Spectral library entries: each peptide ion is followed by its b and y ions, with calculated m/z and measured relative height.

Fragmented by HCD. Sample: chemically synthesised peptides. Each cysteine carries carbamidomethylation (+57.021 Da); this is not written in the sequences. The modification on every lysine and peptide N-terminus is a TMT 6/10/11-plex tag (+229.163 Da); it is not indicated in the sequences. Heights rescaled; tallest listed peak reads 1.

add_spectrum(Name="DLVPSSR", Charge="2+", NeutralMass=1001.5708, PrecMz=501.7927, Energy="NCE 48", peaks={175.12: (0.61, "y1"), 262.15: (0.09, "y2"), 345.20: (1.00, "b1"), 349.18: (0.03, "y3"), 446.24: (0.28, "y4"), 458.28: (0.72, "b2"), 545.30: (0.05, "y5"), 557.35: (0.31, "b3"), 658.39: (0.20, "y6")})

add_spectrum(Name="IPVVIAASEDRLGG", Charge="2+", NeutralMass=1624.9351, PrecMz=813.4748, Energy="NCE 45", peaks={133.06: (0.01, "y2"), 246.14: (0.05, "y3"), 343.25: (0.96, "b1"), 402.25: (1.00, "y4"), 440.31: (0.13, "b2"), 517.27: (0.31, "y5"), 539.38: (0.20, "b3"), 638.44: (0.32, "b4"), 646.32: (0.04, "y6"), 733.35: (0.06, "y7"), 751.53: (0.07, "b5"), 804.38: (0.10, "y8"), 822.57: (0.05, "b6"), 875.42: (0.18, "y9"), 988.51: (0.15, "y10"), 1087.57: (0.11, "y11"), 1186.64: (0.05, "y12"), 1283.70: (0.43, "y13")})

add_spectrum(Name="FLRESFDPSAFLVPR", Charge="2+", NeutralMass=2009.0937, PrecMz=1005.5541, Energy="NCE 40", peaks={175.12: (0.13, "y1"), 272.17: (0.28, "y2"), 371.24: (0.04, "y3"), 377.24: (0.17, "b1"), 484.32: (0.03, "y4"), 490.32: (0.08, "b2"), 562.80: (0.52, "b7^2"), 611.33: (0.01, "b8^2"), 631.39: (0.03, "y5"), 646.42: (0.03, "b3"), 654.84: (0.10, "b9^2"), 690.36: (0.20, "b10^2"), 702.43: (0.02, "y6"), 763.90: (0.15, "b11^2"), 775.47: (0.03, "b4"), 789.46: (0.02, "y7"), 820.44: (0.04, "b12^2"), 862.50: (0.02, "b5"), 886.51: (1.00, "y8"), 918.50: (0.01, "b14^2"), 1001.54: (0.01, "y9"), 1009.57: (0.04, "b6"), 1124.59: (0.70, "b7"), 1235.64: (0.03, "y11"), 1379.72: (0.04, "b10"), 1526.78: (0.03, "b11"), 1738.94: (0.01, "b13")})

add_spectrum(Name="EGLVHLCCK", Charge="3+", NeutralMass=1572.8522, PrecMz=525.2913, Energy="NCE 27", peaks={348.67: (0.10, "y3^2"), 359.21: (0.01, "b1"), 376.28: (0.11, "y1"), 383.23: (1.00, "b5^2"), 405.21: (0.20, "y4^2"), 439.77: (0.35, "b6^2"), 473.74: (0.22, "y5^2"), 519.78: (0.22, "b7^2"), 529.32: (0.13, "b3"), 536.31: (0.37, "y2"), 599.80: (0.03, "b8^2"), 608.33: (0.02, "y8^2"), 628.39: (0.47, "b4"), 696.34: (0.63, "y3"), 765.45: (0.21, "b5"), 809.42: (0.23, "y4"), 946.48: (0.02, "y5")})

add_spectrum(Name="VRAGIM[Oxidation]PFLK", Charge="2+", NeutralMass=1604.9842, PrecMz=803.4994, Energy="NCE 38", peaks={329.24: (0.19, "b1"), 376.28: (1.00, "y1"), 485.34: (0.22, "b2"), 489.36: (0.25, "y2"), 556.38: (0.04, "b3"), 559.32: (0.04, "b8^2"), 613.40: (0.05, "b4"), 636.43: (0.04, "y3"), 726.48: (0.12, "b5"), 733.48: (0.44, "y4"), 1230.72: (0.04, "b9")})

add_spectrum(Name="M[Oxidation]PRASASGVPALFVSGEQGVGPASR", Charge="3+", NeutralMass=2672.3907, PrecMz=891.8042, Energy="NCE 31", peaks={175.12: (0.03, "y1"), 262.15: (0.03, "y2"), 377.21: (0.03, "b1"), 430.24: (0.09, "y4"), 487.26: (0.29, "y5"), 502.26: (0.04, "b8^2"), 522.76: (0.02, "y11^2"), 551.80: (0.32, "b9^2"), 572.29: (0.03, "y12^2"), 586.33: (0.05, "y6"), 600.32: (0.10, "b10^2"), 635.84: (0.46, "b11^2"), 643.35: (0.19, "y7"), 645.83: (0.02, "y13^2"), 692.38: (0.68, "b12^2"), 702.37: (0.01, "y14^2"), 765.92: (0.61, "b13^2"), 771.41: (0.18, "y8"), 786.41: (0.17, "y16^2"), 815.45: (0.36, "b14^2"), 858.97: (0.18, "b15^2"), 859.47: (0.15, "b6"), 887.48: (0.04, "b16^2"), 900.45: (0.09, "y9"), 952.00: (0.10, "b17^2"), 957.47: (0.42, "y10"), 1003.52: (0.03, "b8"), 1016.03: (0.07, "b18^2"), 1044.51: (1.00, "y11"), 1094.08: (0.09, "b20^2"), 1102.59: (0.37, "b9"), 1122.59: (0.04, "b21^2"), 1143.58: (0.43, "y12"), 1149.10: (0.05, "y24^2"), 1250.15: (0.01, "b24^2"), 1270.68: (0.07, "b11"), 1290.64: (0.38, "y13"), 1383.76: (0.07, "b12"), 1403.73: (0.08, "y14"), 1474.76: (0.05, "y15"), 1530.83: (0.03, "b13"), 1571.82: (0.12, "y16"), 1629.90: (0.02, "b14")})

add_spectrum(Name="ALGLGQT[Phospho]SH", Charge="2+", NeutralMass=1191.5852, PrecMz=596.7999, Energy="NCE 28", peaks={156.08: (1.00, "y1"), 243.11: (0.40, "y2"), 301.21: (0.08, "b1"), 414.29: (0.09, "b2"), 424.12: (0.02, "y3"), 471.31: (0.06, "b3"), 584.40: (0.20, "b4"), 609.20: (0.05, "y5"), 641.42: (0.11, "b5"), 722.29: (0.01, "y6"), 769.48: (0.21, "b6"), 779.31: (0.02, "y7"), 892.39: (0.01, "y8"), 1037.52: (0.03, "b8")})